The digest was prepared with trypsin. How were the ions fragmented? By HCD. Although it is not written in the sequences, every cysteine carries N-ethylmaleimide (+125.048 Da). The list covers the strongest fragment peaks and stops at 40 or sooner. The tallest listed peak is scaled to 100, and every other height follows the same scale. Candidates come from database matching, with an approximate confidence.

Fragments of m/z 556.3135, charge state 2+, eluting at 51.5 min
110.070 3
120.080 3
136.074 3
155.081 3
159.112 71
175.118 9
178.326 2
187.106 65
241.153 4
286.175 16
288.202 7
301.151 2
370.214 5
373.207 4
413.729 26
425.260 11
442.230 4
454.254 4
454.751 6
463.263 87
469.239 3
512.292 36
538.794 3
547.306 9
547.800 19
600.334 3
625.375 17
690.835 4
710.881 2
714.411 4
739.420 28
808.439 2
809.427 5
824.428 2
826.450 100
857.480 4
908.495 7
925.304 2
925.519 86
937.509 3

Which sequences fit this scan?
SVVSNLSHLR
Confidence in the match: 99%

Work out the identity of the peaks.
y1 (175.12) | y2 (288.20) | y3 (425.26) | y4 (512.29) | y5 (625.38) | y6 (739.42) | y6^2 (370.21) | y7 (826.45) | y7^2 (413.73) | y8 (925.52) | y8^2 (463.26) | b2 (187.11) | b3 (286.18) | b4 (373.21) | b6 (600.33) | b8 (824.43) | b9 (937.51) | y7-H2O (808.44) | y7-NH3 (809.43) | y8-NH3 (908.50) | y8-H2O^2 (454.25) | y8-NH3^2 (454.75) | b5-H2O (469.24) | a2 (159.11) | precursor-H2O^2 (547.31) | precursor-NH3^2 (547.80) | VSN internal (301.15) | imm(H) (110.07)